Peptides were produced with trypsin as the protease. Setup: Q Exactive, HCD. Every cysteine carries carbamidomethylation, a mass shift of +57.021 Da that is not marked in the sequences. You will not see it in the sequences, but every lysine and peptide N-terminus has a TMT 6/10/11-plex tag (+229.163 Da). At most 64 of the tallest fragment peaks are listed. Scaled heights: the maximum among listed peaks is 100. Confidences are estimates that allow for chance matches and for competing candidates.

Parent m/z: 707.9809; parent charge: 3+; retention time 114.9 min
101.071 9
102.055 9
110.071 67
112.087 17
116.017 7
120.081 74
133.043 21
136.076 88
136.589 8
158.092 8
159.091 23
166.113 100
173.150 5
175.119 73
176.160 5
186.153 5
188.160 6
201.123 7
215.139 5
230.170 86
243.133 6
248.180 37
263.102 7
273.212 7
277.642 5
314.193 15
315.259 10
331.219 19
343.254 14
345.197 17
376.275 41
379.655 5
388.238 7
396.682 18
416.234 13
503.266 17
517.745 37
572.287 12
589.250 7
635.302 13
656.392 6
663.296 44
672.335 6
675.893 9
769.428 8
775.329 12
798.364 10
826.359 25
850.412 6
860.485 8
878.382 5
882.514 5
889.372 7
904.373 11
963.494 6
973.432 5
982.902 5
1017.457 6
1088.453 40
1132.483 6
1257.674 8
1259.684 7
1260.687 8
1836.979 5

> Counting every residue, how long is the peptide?
14 residues long.

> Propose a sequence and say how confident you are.
N(+0.98)ASCYFDIEWCDRR 0.99

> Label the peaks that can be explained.
y1	175.119
y2	331.219
y2^2	166.113
y5^2	396.682
y7^2	517.745
y13^2	889.372
b1	345.197
b2	416.234
b3	503.266
b4	663.296
b5	826.359
b6	973.432
b7	1088.453
y1-17	158.092
y2-17	314.193
y4-17	589.250
y5-17	775.329
y6-17	904.373
y7-17	1017.457
y8-17	1132.483
a2	388.238
a4	635.302
a5	798.364
internal IE-28	215.139
internal IE	243.133
internal FD	263.102
Imm-E	102.055
Imm-R-17	112.087
Imm-F	120.081
Imm-C(cam)	133.043
Imm-Y	136.076
Imm-W	159.091
tag ion	230.170

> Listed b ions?
b1, b2, b3, b4, b5, b6 and b7.

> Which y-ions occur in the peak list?
y1, y2, y5, y7 and y13.